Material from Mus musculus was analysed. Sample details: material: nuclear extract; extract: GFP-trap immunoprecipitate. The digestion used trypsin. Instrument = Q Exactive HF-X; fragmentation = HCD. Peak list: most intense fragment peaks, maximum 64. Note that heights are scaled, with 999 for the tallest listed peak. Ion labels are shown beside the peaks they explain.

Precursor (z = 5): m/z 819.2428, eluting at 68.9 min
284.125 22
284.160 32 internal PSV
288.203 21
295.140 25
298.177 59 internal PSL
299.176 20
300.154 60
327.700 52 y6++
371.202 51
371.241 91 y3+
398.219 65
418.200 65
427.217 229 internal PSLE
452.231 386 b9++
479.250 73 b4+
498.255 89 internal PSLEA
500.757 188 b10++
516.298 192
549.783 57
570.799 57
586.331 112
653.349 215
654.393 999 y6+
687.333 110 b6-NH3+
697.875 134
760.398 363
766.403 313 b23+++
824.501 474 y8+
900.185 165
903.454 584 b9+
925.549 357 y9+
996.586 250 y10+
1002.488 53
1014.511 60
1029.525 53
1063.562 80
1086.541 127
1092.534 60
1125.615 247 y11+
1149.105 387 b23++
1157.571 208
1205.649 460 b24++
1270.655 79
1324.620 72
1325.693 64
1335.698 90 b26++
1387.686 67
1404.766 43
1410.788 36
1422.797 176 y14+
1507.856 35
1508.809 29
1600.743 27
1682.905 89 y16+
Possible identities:
#1 GQRHPQAGAPPPPRVPEPSPATALPYPSLEATGLPSVVPR: highly likely
Chemical formula: C184H291N53O53
Calculated monoisotopic mass: 4091.1705 Da
Share of listed intensity explained: 68%
Bonds covered: 12 of 39
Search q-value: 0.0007
Protein: Vacuolar protein sorting-associated protein 37B (Vps37b, Q8R0J7)
Measured neutral mass: 4091.178 Da